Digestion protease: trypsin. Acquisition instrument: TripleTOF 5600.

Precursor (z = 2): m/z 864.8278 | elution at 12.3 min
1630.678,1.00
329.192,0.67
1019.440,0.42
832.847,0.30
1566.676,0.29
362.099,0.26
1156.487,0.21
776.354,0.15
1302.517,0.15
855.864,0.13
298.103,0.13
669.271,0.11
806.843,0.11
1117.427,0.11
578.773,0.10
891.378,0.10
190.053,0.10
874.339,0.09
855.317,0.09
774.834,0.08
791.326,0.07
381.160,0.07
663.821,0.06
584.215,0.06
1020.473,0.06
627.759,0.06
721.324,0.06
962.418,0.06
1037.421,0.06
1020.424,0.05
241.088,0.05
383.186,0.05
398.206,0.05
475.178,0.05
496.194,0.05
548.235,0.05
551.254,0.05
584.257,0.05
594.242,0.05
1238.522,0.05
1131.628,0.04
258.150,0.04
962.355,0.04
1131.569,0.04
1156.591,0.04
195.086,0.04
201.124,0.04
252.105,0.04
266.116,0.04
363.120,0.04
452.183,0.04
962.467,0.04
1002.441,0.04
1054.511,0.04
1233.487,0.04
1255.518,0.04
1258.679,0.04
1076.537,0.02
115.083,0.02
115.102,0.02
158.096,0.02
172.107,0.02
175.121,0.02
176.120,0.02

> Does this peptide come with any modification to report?
Yes, modified as follows: acetylation on the N-terminus, oxidation on M1, carbamidomethylation on C10 and phosphorylation on S12.

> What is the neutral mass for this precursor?
1727.641 Da = 2 × (m/z − 1.00728).

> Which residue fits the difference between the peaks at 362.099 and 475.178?
A difference of 113.079 is observed; it matches leucine or isoleucine (L/I), residue mass 113.084.

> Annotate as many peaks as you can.
y_1 = 175.121, y_3 = 329.192, y_4 = 496.194, y_7 = 874.339, y_10 = 1117.427, b_1 = 190.053, b_3 = 362.099, b_4 = 475.178, b_6 = 669.271, b_8 = 855.317, b_11 = 1233.487, y_7-H3PO4 = 776.354, y_8-H3PO4 = 891.378, y_9-H3PO4 = 962.418, y_10-H3PO4 = 1019.440, y_11-H3PO4 = 1156.487, y_14-H3PO4^2+ = 721.324, b_3-CH4SO = 298.103, b_5-H2O = 594.242

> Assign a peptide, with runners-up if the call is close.
[Acetyl]-M[Oxidation]DGLHGADAC[Carbamidomethyl]FS[Phospho]PGR, 99%